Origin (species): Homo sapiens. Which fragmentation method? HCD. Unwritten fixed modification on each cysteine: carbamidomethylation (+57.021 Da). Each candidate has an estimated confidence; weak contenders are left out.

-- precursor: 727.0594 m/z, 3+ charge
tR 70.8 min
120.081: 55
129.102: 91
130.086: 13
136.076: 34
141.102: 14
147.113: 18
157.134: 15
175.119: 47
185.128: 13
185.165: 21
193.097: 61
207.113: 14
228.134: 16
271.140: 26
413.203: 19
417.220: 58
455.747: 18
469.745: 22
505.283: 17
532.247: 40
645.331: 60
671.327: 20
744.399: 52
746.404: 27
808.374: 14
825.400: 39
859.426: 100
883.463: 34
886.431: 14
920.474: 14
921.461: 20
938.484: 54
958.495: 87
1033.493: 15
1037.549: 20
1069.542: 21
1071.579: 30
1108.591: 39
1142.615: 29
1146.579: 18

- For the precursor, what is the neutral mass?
  It comes to 2178.156 Da, via (m/z − 1.00728) × 3.

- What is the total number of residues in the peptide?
  The peptide is 20 residues long.

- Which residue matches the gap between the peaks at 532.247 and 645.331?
  That is a gap of 113.084, so it matches leucine or isoleucine (L/I) (residue mass 113.084).

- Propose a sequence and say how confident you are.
  [Carbamyl]-SFGPHAGKLVAIVDVIDQNR (firm, 98%)

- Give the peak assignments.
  {"859.43": "y7", "958.50": "y8", "645.33": "y5", "417.22": "y3", "120.08": "F immonium", "938.48": "b9", "744.40": "y6", "175.12": "y1", "532.25": "y4", "825.40": "b8", "1108.59": "b11", "1071.58": "y9", "1142.62": "y10", "469.75": "b9 2+", "921.46": "b9-NH3", "1037.55": "b10", "413.20": "b8 2+", "157.13": "internal AI-CO", "808.37": "b8-NH3", "920.47": "b9-H2O", "185.13": "internal AI"}

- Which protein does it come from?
  Large ribosomal subunit protein eL14 (RPL14, P50914), residues 16 to 35.

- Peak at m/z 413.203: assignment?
  Assignment for m/z 413.203: b8 2+, i.e. the first 8 residues (SFGPHAGK), charge 2+.

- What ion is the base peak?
  m/z 859.426 is assigned as y7, that is, the last 7 residues (DVIDQNR), charge 1+.